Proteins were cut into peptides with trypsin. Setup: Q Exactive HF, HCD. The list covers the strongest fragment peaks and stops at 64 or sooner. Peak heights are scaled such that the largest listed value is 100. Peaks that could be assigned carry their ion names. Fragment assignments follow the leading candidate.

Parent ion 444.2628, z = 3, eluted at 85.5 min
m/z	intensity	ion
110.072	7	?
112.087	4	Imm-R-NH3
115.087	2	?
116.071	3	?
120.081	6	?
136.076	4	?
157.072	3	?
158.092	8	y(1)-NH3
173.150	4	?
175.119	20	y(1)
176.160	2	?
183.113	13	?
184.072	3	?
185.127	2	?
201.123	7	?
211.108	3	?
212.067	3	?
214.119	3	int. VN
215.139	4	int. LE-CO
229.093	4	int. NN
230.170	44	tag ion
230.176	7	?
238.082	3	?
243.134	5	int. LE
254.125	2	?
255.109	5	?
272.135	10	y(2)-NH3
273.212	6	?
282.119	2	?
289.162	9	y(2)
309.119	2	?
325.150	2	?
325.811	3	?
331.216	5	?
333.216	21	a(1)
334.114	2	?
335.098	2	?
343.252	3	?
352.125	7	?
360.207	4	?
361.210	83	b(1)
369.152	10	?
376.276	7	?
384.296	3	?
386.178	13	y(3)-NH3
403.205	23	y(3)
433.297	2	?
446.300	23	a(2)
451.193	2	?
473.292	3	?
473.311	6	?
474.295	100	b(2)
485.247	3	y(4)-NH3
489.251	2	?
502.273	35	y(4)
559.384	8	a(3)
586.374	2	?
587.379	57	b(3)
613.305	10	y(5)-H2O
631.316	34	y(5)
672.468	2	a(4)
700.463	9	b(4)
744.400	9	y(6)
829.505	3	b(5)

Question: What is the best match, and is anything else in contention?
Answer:
1) [TMT6plex]-MILLEVNNR (99%)

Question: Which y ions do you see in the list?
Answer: y1, y2, y3, y4, y5 and y6.